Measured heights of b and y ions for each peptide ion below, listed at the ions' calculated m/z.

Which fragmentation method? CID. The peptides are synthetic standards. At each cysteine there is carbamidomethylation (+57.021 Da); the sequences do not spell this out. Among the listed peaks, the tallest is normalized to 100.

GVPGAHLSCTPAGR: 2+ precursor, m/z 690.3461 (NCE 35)
#1 232.140 / 1 "y2"
#2 254.150 / 1 "b3"
#3 303.178 / 1 "y3"
#4 311.171 / 1 "b4"
#5 360.195 / 1 "b8^2+"
#6 382.208 / 1 "b5"
#7 400.230 / 2 "y4"
#8 431.216 / 1 "y8^2+"
#9 440.211 / 1 "b9^2+"
#10 490.735 / 1 "b10^2+"
#11 499.745 / 3 "y9^2+"
#12 501.278 / 1 "y5"
#13 519.267 / 2 "b6"
#14 535.264 / 1 "y10^2+"
#15 539.261 / 1 "b11^2+"
#16 563.775 / 1 "y11^2+"
#17 603.290 / 2 "b13^2+"
#18 612.301 / 100 "y12^2+"
#19 632.352 / 3 "b7"
#20 661.309 / 2 "y6"
#21 719.383 / 1 "b8"
#22 748.341 / 7 "y7"
#23 861.425 / 4 "y8"
#24 879.414 / 1 "b9"
#25 980.462 / 1 "b10"
#26 998.484 / 3 "y9"
#27 1069.521 / 1 "y10"
#28 1077.515 / 1 "b11"
#29 1126.542 / 1 "y11"
#30 1148.552 / 1 "b12"
#31 1205.573 / 1 "b13"
#32 1223.595 / 1 "y12"

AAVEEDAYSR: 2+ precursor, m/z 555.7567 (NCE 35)
#1 175.119 / 3 "y1"
#2 242.150 / 14 "b3"
#3 262.151 / 16 "y2"
#4 306.143 / 1 "y5^2+"
#5 370.664 / 1 "y6^2+"
#6 371.193 / 13 "b4"
#7 425.214 / 20 "y3"
#8 435.185 / 2 "y7^2+"
#9 484.720 / 100 "y8^2+"
#10 496.251 / 12 "y4"
#11 500.235 / 14 "b5"
#12 520.238 / 6 "y9^2+"
#13 611.278 / 35 "y5"
#14 615.262 / 6 "b6"
#15 686.299 / 9 "b7"
#16 740.321 / 49 "y6"
#17 849.362 / 16 "b8"
#18 869.364 / 66 "y7"
#19 936.395 / 4 "b9"
#20 968.432 / 15 "y8"
#21 1039.469 / 1 "y9"

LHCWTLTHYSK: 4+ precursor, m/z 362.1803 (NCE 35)
#1 126.079 / 1 "b2^2+"
#2 147.113 / 2 "y1"
#3 199.108 / 2 "y3^2+"
#4 206.094 / 1 "b3^2+"
#5 212.443 / 1 "y5^3+"
#6 234.145 / 7 "y2"
#7 250.138 / 2 "y6^3+"
#8 251.150 / 9 "b2"
#9 267.637 / 5 "y4^2+"
#10 283.820 / 4 "y7^3+"
#11 299.134 / 8 "b4^2+"
#12 318.161 / 13 "y5^2+"
#13 345.847 / 4 "y8^3+"
#14 349.658 / 10 "b5^2+"
#15 350.504 / 14 "b8^3+"
#16 374.703 / 46 "y6^2+"
#17 397.208 / 7 "y3"
#18 399.190 / 8 "y9^3+"
#19 404.859 / 1 "b9^3+"
#20 406.200 / 1 "b6^2+"
#21 411.181 / 2 "b3"
#22 425.227 / 21 "y7^2+"
#23 433.869 / 100 "b10^3+"
#24 444.877 / 9 "y10^3+"
#25 456.723 / 3 "b7^2+"
#26 518.267 / 1 "y8^2+"
#27 525.253 / 3 "b8^2+"
#28 534.267 / 6 "y4"
#29 597.260 / 2 "b4"
#30 598.282 / 1 "y9^2+"
#31 635.315 / 3 "y5"
#32 650.301 / 1 "b10^2+"
#33 666.811 / 1 "y10^2+"
#34 698.308 / 1 "b5"
#35 748.399 / 1 "y6"
#36 811.392 / 1 "b6"

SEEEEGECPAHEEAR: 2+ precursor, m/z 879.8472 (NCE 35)
#1 246.156 / 2 "y2"
#2 346.124 / 3 "b3"
#3 375.199 / 8 "y3"
#4 405.199 / 1 "y7^2+"
#5 475.167 / 4 "b4"
#6 485.214 / 3 "y8^2+"
#7 504.241 / 21 "y4"
#8 578.246 / 9 "y10^2+"
#9 604.210 / 5 "b5"
#10 641.300 / 30 "y5"
#11 642.767 / 15 "y11^2+"
#12 661.231 / 3 "b6"
#13 692.752 / 1 "b12^2+"
#14 707.289 / 14 "y12^2+"
#15 712.337 / 9 "y6"
#16 771.810 / 35 "y13^2+"
#17 790.274 / 7 "b7"
#18 809.390 / 100 "y7"
#19 836.331 / 3 "y14^2+"
#20 950.304 / 8 "b8"
#21 969.421 / 61 "y8"
#22 1047.357 / 1 "b9"
#23 1098.463 / 12 "y9"
#24 1118.394 / 4 "b10"
#25 1155.485 / 58 "y10"
#26 1255.453 / 17 "b11"
#27 1284.527 / 13 "y11"
#28 1384.496 / 11 "b12"
#29 1413.570 / 3 "y12"
#30 1513.538 / 17 "b13"
#31 1542.613 / 1 "y13"
#32 1584.575 / 6 "b14"

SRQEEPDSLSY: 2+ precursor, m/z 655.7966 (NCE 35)
#1 182.081 / 1 "y1"
#2 244.140 / 1 "b2"
#3 269.113 / 27 "y2"
#4 364.172 / 1 "b6^2+"
#5 372.199 / 1 "b3"
#6 382.197 / 2 "y3"
#7 421.686 / 1 "b7^2+"
#8 465.202 / 2 "b8^2+"
#9 469.229 / 2 "y4"
#10 501.242 / 7 "b4"
#11 521.744 / 21 "b9^2+"
#12 565.260 / 100 "b10^2+"
#13 584.256 / 1 "y5"
#14 612.281 / 1 "y10^2+"
#15 630.284 / 61 "b5"
#16 681.309 / 47 "y6"
#17 727.337 / 1 "b6"
#18 810.352 / 3 "y7"
#19 842.364 / 7 "b7"
#20 929.396 / 8 "b8"
#21 939.394 / 1 "y8"
#22 1042.480 / 51 "b9"
#23 1067.453 / 2 "y9"
#24 1129.512 / 8 "b10"

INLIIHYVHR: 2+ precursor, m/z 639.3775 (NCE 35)
#1 228.134 / 26 "b2"
#2 312.178 / 9 "y2"
#3 341.218 / 47 "b3"
#4 356.188 / 9 "y5^2+"
#5 411.246 / 17 "y3"
#6 412.730 / 6 "y6^2+"
#7 434.258 / 3 "b7^2+"
#8 454.302 / 25 "b4"
#9 469.272 / 18 "y7^2+"
#10 525.814 / 60 "y8^2+"
#11 552.322 / 3 "b9^2+"
#12 567.386 / 9 "b5"
#13 574.310 / 49 "y4"
#14 582.835 / 32 "y9^2+"
#15 704.445 / 18 "b6"
#16 711.369 / 96 "y5"
#17 824.453 / 100 "y6"
#18 867.509 / 21 "b7"
#19 937.537 / 36 "y7"
#20 966.577 / 11 "b8"
#21 1050.621 / 11 "y8"
#22 1103.636 / 14 "b9"
#23 1164.664 / 1 "y9"

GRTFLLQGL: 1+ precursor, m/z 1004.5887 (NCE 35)
#1 315.178 / 7 "b3"
#2 317.182 / 14 "y3"
#3 430.266 / 14 "y4"
#4 462.246 / 16 "b4"
#5 543.350 / 5 "y5"
#6 575.330 / 38 "b5"
#7 688.414 / 61 "b6"
#8 690.419 / 7 "y6"
#9 791.466 / 6 "y7"
#10 816.473 / 78 "b7"
#11 873.494 / 100 "b8"
#12 947.567 / 13 "y8"

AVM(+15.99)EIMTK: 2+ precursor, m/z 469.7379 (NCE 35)
#1 147.113 / 2 "y1"
#2 171.113 / 15 "b2"
#3 248.160 / 8 "y2"
#4 318.148 / 10 "b3"
#5 379.201 / 14 "y3"
#6 384.685 / 51 "y6^2+"
#7 434.219 / 16 "y7^2+"
#8 447.191 / 6 "b4"
#9 492.285 / 7 "y4"
#10 560.275 / 8 "b5"
#11 621.328 / 32 "y5"
#12 691.315 / 8 "b6"
#13 768.363 / 100 "y6"
#14 792.363 / 6 "b7"
#15 867.431 / 1 "y7"

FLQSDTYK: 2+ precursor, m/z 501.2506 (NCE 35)
#1 147.113 / 1 "y1"
#2 261.160 / 26 "b2"
#3 263.629 / 1 "y4^2+"
#4 310.176 / 1 "y2"
#5 371.174 / 7 "y6^2+"
#6 389.218 / 9 "b3"
#7 411.224 / 3 "y3"
#8 427.716 / 3 "y7^2+"
#9 476.250 / 1 "b4"
#10 526.251 / 3 "y4"
#11 591.277 / 1 "b5"
#12 613.283 / 32 "y5"
#13 692.325 / 1 "b6"
#14 741.341 / 100 "y6"
#15 854.425 / 4 "y7"
#16 855.388 / 2 "b7"

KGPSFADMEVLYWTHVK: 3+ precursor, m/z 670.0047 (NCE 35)
#1 246.181 / 5 "y2"
#2 259.142 / 1 "b5^2+"
#3 283.176 / 1 "b3"
#4 335.687 / 2 "y5^2+"
#5 352.174 / 1 "b7^2+"
#6 370.208 / 1 "b4"
#7 383.240 / 14 "y3"
#8 417.219 / 18 "y6^2+"
#9 417.694 / 18 "b8^2+"
#10 473.761 / 12 "y7^2+"
#11 482.216 / 9 "b9^2+"
#12 484.288 / 31 "y4"
#13 523.295 / 15 "y8^2+"
#14 531.750 / 10 "b10^2+"
#15 587.816 / 4 "y9^2+"
#16 588.292 / 24 "b11^2+"
#17 588.314 / 24 "b6"
#18 653.337 / 38 "y10^2+"
#19 669.824 / 1 "b12^2+"
#20 670.367 / 1 "y5"
#21 703.341 / 19 "b7"
#22 710.850 / 21 "y11^2+"
#23 746.369 / 3 "y12^2+"
#24 762.863 / 6 "b13^2+"
#25 813.387 / 4 "b14^2+"
#26 819.903 / 3 "y13^2+"
#27 833.430 / 100 "y6"
#28 834.381 / 68 "b8"
#29 863.419 / 4 "y14^2+"
#30 881.917 / 18 "b15^2+"
#31 911.945 / 13 "y15^2+"
#32 931.451 / 34 "b16^2+"
#33 940.456 / 51 "y16^2+"
#34 946.515 / 47 "y7"
#35 963.424 / 47 "b9"
#36 1045.583 / 12 "y8"
#37 1062.492 / 53 "b10"
#38 1174.625 / 2 "y9"
#39 1175.577 / 24 "b11"
#40 1305.666 / 1 "y10"
#41 1338.640 / 6 "b12"
#42 1420.693 / 1 "y11"
#43 1491.730 / 1 "y12"
#44 1524.719 / 1 "b13"
#45 1625.767 / 1 "b14"

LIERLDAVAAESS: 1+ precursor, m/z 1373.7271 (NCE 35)
#1 512.319 / 10 "b4"
#2 625.403 / 5 "b5"
#3 634.304 / 1 "y7"
#4 740.430 / 100 "b6"
#5 749.331 / 1 "y8"
#6 811.467 / 8 "b7"
#7 910.536 / 7 "b8"
#8 981.573 / 9 "b9"
#9 1018.516 / 33 "y10"
#10 1052.610 / 12 "b10"
#11 1147.559 / 3 "y11"
#12 1181.652 / 67 "b11"
#13 1260.643 / 2 "y12"
#14 1268.684 / 19 "b12"